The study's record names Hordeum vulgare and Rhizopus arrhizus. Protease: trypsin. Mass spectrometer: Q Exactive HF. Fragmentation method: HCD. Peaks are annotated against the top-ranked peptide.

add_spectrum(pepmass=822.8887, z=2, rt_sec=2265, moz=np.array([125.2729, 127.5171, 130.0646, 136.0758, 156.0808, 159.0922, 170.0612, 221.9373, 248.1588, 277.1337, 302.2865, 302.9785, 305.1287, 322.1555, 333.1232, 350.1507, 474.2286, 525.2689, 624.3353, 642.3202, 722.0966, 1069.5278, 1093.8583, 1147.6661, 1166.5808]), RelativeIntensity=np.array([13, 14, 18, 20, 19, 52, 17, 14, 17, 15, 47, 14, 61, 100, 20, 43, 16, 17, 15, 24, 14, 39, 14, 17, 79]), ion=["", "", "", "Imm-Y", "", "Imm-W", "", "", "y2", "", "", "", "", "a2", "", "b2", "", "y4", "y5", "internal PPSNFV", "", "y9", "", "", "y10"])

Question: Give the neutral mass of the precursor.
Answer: The neutral mass is 1643.763 Da, from (m/z − 1.00728) × 2.

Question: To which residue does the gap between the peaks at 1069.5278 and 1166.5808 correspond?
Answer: The two peaks differ by 97.0530; this matches proline (P), residue mass 97.0528.

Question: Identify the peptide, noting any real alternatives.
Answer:
- WYEPPSNFVYNTK 99%

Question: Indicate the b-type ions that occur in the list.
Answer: b2.

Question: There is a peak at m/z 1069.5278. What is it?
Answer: mz=1069.5278; ion=y9; description=the last 9 residues (PSNFVYNTK), charge 1+

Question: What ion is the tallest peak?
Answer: Peak at m/z 322.1555, assigned a2: the first 2 residues (WY), charge 1+, minus CO.

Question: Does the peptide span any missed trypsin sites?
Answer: No missed sites.